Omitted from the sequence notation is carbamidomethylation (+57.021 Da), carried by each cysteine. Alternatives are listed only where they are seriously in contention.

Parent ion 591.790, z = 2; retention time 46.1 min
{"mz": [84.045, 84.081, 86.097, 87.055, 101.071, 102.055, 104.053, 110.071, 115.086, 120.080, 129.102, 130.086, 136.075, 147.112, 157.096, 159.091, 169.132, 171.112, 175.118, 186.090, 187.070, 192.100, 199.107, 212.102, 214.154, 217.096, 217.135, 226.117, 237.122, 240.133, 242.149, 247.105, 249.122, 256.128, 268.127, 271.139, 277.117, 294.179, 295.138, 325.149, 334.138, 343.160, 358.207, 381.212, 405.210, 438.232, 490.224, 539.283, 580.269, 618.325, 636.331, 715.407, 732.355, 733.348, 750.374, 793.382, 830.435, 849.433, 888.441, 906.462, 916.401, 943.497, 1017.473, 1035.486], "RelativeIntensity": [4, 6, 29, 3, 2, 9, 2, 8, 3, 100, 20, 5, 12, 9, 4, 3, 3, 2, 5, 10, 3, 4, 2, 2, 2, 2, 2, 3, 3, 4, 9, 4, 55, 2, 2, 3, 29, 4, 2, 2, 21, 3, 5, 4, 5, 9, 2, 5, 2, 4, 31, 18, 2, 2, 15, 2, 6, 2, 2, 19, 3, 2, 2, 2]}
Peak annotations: {"y1 +K": 147.112, "y2 +F": 294.179, "y3 +S": 381.212, "y4 +G": 438.232, "y5 +T": 539.283, "y6 +P": 636.331, "y7 +N": 750.374, "y8 +V": 849.433, "y9 +G": 906.462, "b2 +FE": 277.117, "b3 +G": 334.138, "y1-18": 129.102, "y1-17": 130.086, "y6-18": 618.325, "y7-17": 733.348, "a2": 249.122, "int(GV)": 157.096, "int(PT-28)": 171.112, "int(EG)": 187.070, "int(PT)": 199.107, "int(NP)": 212.102, "int(PTG)": 256.128, "int(GVN)": 271.139, "int(PTGS)": 343.160, "int(PTGSF)": 490.224, "imm. E-18": 84.045, "imm. K-17": 84.081, "imm. N": 87.055, "imm. E": 102.055, "imm. F": 120.080}
Match: FEGVNPTGSFK (very strong, 99%)
Chemical formula: C54H79N13O17; Monoisotopic mass: 1181.5717 Da; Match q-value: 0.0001; Protein match: Threonine synthase (thrC, A0A0K2GIS5); Protein positions: 53-63; Protein's organism: Nitrospira moscoviensis; Neutral mass: 1181.565 Da; Stretches of unproven order: F1-E2

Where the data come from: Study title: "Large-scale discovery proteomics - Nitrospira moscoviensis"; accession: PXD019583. The biological source of the sample is Nitrospira moscoviensis. Experimental condition: run type: fraction series; strain: M-1; genome: NZ_CP011801.1; material: cells; medium: NOB mineral salts medium with nitrite; setting: membrane bioreactor, steady state; extract: soluble protein fraction, high pH reversed-phase fractionated; fraction: high pH fraction 4. Protein digestion was performed with trypsin. Instrument = Q Exactive.